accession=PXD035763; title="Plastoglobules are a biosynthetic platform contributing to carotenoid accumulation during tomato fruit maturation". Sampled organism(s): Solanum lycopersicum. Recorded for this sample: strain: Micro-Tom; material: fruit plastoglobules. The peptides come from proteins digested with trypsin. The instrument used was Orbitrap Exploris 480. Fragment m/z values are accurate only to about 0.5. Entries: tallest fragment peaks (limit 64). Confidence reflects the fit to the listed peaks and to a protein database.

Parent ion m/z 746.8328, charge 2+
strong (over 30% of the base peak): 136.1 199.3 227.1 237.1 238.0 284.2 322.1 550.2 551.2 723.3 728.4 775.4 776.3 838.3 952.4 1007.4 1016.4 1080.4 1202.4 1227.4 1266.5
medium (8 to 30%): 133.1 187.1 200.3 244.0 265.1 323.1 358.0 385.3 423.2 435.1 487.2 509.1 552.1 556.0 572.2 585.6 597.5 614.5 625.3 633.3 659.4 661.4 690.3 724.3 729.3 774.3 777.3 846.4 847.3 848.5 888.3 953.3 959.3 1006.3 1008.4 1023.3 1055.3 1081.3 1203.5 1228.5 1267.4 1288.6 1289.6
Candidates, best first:
  LLGEGANDGDGAM(+15.99)EK	confident
Mods: oxidation on M13; Molecular formula: C59H97N17O26S; Monoisotopic mass: 1491.6511 Da; Matched intensity: 35%; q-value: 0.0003; Source protein: Terpene cyclase/mutase family member (CAS1, B1PLH3); Location: 186-200; Neutral mass: 1491.651 Da; Order not shown by the fragments: G9-D10, G11-A12, M13-K15
Peaks accounted for:
m/z 199.3: a2
m/z 227.1: b2
m/z 284.2: b3
m/z 385.3: a4
m/z 423.2: y3
m/z 551.2: y5
m/z 552.1: y5 iso1
m/z 690.3: y14 2+
m/z 723.3: y7
m/z 724.3: y7 iso1
m/z 838.3: y8
m/z 952.4: y9
m/z 953.3: y9 iso1
m/z 1006.3: y10-NH3
m/z 1023.3: y10
m/z 1080.4: y11
m/z 1081.3: y11 iso1
m/z 1266.5: y13
m/z 1267.4: y13 iso1